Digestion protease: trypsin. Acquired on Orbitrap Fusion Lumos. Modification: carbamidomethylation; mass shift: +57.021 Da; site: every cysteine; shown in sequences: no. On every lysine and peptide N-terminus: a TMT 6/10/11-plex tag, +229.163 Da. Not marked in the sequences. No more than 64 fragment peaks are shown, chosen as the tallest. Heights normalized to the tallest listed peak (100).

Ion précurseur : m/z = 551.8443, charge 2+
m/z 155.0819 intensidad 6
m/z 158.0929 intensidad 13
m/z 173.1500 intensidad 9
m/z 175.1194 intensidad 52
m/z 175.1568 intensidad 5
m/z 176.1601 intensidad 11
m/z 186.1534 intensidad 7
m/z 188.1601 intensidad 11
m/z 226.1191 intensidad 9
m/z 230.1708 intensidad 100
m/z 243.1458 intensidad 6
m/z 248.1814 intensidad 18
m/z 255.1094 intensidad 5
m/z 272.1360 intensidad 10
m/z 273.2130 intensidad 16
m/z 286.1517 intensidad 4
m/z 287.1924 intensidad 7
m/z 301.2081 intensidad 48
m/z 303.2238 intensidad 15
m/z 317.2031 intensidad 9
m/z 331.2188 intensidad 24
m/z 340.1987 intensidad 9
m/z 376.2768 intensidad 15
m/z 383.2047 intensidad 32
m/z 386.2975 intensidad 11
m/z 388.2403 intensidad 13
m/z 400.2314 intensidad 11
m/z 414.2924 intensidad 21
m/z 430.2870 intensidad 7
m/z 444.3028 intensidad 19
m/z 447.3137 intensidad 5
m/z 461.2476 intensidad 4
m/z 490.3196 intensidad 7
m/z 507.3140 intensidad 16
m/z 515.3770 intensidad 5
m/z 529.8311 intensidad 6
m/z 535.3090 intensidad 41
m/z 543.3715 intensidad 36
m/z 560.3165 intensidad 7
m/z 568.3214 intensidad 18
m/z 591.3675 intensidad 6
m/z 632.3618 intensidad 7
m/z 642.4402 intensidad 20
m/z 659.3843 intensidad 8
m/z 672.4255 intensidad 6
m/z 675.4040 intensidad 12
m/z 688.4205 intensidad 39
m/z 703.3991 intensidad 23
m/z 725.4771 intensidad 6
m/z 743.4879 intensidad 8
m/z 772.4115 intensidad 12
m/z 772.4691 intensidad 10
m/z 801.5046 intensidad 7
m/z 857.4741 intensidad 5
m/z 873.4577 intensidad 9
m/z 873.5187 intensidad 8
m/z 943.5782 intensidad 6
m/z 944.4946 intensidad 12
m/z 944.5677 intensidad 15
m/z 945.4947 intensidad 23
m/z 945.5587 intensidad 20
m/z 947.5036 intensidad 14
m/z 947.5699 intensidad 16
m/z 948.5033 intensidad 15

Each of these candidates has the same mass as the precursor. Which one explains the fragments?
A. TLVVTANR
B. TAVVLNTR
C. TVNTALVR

Answer: A
Match counts for b and y ions: 10 for A, 3 for B and 4 for C.

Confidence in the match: confident, 99%
Matched peaks:
- y1 +R, 175.1194
- y4 +TAN, 461.2476
- y5 +V, 560.3165
- y6 +V, 659.3843
- y7 +L, 772.4691
- b1 +T, 331.2188
- b2 +L, 444.3028
- b3 +V, 543.3715
- b4 +V, 642.4402
- b5 +T, 743.4879
- y1-17, 158.0929
- y2-17, 272.1360
- b5-18, 725.4771
- a1, 303.2238
- a3, 515.3770
- whole tag, 230.1708
Likely co-fragmented peptide: TGFPAPGAR (2+, m/z 551.82): b2 388.2403, y4 400.2314, b3 535.3090, y6 568.3214, b4 632.3618, b5 703.3991, y8 772.4115, b7 857.4741